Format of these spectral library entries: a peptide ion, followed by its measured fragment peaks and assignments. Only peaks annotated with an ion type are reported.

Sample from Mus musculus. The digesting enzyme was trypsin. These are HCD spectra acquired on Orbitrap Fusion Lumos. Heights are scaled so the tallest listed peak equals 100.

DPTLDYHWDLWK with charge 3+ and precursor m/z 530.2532
129.102 <61%>[y1-H2O+] 130.085 <44%>[y1-NH3+] 136.075 <31%>[immonium Y]
147.112 <76%>[y1+] 159.091 <94%>[immonium W] 185.091 <100%>[a2+]
187.143 <57%>[int. TL-CO] 195.076 <25%>[b2-H2O+] 213.086 <32%>[b2+]
215.140 <16%>[int. TL] 296.122 <22%>[b3-H2O+] 301.130 <19%>[int. YH]
314.133 <23%>[b3+] 330.166 <22%>[int. TLD] 333.191 <38%>[y2+]
442.725 <52%>[y6++] 446.278 <32%>[y3+] 491.910 <16%>[y11+++]
492.246 <25%>[y11+++ M+1] 524.255 <57%>[y7++] 561.302 <24%>[y4+]
581.769 <48%>[y8++] 638.313 <39%>[y9++] 688.834 <50%>[y10++]
747.385 <86%>[y5+] 884.444 <26%>[y6+] 1047.498 <17%>[y7+]
1162.538 <27%>[y8+]
P(correct): 0.99

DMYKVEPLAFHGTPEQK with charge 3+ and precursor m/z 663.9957
120.080 <40%>[immonium F] 129.102 <100%>[y1-H2O+] 130.085 <20%>[y1-NH3+]
136.075 <53%>[immonium Y] 147.112 <42%>[y1+] 201.122 <22%>[int. VE-CO]
219.079 <42%>[a2+] 229.119 <15%>[int. VE] 247.074 <31%>[b2+]
257.161 <18%>[y2-H2O+] 258.145 <31%>[y2-NH3+] 275.170 <21%>[y2+]
282.182 <15%>[int. PLA] 292.165 <23%>[int. YK] 398.702 <42%>[y7++]
501.268 <41%>[y4+] 612.825 <48%>[y11++] 637.303 <26%>[b5+]
658.326 <16%>[precursor-NH3+++] 659.339 <55%>[y6+] 668.341 <23%>[y12-H2O++]
677.345 <17%>[y12++] 694.846 <15%>[b12++] 726.882 <19%>[y13++]
745.366 <18%>[b13++] 766.348 <35%>[b6+] 790.923 <28%>[y14++]
796.401 <34%>[y7+] 858.401 <18%>[b15++] 922.456 <17%>[b16++]
943.478 <18%>[y8+] 1047.537 <18%>[b9+]
P(correct): 0.99